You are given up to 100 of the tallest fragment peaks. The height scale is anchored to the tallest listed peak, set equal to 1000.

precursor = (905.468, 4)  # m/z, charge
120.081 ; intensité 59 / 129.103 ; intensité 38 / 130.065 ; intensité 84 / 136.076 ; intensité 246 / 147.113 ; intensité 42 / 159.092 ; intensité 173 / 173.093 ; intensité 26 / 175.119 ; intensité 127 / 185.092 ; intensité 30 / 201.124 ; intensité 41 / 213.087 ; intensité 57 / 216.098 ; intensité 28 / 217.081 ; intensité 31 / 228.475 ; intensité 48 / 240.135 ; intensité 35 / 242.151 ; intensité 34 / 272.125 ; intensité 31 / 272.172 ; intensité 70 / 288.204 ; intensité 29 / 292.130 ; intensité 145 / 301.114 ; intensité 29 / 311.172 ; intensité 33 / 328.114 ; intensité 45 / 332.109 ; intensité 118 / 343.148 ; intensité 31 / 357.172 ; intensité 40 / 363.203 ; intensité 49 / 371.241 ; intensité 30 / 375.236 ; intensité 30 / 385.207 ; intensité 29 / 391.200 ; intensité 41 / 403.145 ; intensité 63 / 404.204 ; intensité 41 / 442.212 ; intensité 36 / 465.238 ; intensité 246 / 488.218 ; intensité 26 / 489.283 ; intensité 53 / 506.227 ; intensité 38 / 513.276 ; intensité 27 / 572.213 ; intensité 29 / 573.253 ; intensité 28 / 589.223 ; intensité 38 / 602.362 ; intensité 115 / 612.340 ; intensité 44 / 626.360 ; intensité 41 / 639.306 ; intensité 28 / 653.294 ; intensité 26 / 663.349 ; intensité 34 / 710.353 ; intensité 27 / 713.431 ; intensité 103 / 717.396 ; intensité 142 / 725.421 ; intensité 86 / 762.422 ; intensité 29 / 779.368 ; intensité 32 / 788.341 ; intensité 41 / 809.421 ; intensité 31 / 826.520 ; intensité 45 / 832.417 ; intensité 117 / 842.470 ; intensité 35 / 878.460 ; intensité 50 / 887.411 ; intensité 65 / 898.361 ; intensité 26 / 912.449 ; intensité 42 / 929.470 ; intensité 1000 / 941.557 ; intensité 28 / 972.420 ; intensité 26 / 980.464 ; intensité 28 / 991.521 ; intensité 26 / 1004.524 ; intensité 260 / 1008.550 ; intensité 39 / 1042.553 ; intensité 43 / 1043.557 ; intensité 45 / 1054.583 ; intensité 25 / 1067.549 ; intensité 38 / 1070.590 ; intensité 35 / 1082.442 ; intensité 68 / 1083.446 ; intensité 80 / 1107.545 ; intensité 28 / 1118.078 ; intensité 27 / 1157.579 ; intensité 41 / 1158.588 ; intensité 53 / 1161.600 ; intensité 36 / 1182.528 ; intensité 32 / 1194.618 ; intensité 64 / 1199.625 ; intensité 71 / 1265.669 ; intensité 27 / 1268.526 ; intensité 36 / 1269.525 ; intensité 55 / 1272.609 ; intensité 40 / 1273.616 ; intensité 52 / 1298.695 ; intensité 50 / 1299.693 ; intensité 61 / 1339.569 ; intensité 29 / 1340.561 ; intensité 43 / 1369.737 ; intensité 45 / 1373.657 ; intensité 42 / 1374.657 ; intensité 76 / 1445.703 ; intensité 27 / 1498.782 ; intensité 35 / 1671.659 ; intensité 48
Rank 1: IQDVGLVPMGGVMSGAVPAAAAQEAVEEDIPIAKER (confidence 0.99)
PTMs: none | Share of listed intensity explained: 19% | From protein: Large ribosomal subunit protein bL12m (MRPL12, P52815) | Residues: 92-127 | Species: Homo sapiens
Peak assignments:
* 175.119 = y1
* 242.151 = b2
* 357.172 = b3
* 513.276 = b5
* 626.360 = b6
* 713.431 = y6
* 725.421 = b7
* 826.520 = y7
* 941.557 = y8
* 1004.524 = y19++
* 1067.549 = b11
* 1070.590 = y9
* 1118.078 = y22++
* 1161.600 = y23++
* 1199.625 = y10
* 1298.695 = y11
* 1299.693 = y11 iso1
* 1369.737 = y12
* 1498.782 = y13

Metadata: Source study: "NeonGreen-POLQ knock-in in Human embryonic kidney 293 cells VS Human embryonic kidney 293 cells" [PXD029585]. The material is from Homo sapiens. Conditions of this sample: strain: HEK-293T; material: nuclear extract; extract: mNeonGreen-Trap immunoprecipitation. Digest: trypsin. Instrument: Orbitrap Exploris 480 (fragmentation by HCD).